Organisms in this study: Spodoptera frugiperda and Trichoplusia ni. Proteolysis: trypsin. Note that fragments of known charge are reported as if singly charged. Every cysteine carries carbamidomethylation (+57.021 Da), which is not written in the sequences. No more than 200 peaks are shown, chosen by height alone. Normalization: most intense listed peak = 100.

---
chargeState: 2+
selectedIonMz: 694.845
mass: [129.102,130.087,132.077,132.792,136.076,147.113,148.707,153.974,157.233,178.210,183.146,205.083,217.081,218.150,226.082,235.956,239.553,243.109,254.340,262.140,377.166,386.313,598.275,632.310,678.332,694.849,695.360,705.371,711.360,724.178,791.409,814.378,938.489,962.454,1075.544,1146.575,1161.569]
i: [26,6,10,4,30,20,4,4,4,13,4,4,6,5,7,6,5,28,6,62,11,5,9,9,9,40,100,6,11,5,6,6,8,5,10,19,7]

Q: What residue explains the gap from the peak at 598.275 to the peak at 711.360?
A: Difference 113.085, in line with leucine or isoleucine (L/I) (residue mass 113.084).

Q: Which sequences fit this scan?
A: NQAHFLLSTN[+0.9840]DK, 0.99

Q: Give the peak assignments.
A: 147.113 y1 +K, 262.140 y2 +D, 377.166 y3 +N[+0.9840], 678.332 y6 +LST, 791.409 y7 +L, 938.489 y8 +F, 1075.544 y9 +H, 1146.575 y10 +A, 243.109 b2 +NQ, 598.275 b5 +AHF, 711.360 b6 +L, 129.102 y1-H2O, 130.087 y1-NH3, 226.082 b2-NH3, 694.849 parent(2+), 217.081 internal TN[+0.9840]

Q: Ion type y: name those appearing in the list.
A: y1, y2, y3, y6, y7, y8, y9 and y10.

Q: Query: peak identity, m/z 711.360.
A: Peak m/z 711.360 -> b6: the first 6 residues (NQAHFL), charge 1+.

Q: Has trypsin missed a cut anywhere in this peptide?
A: Zero missed sites.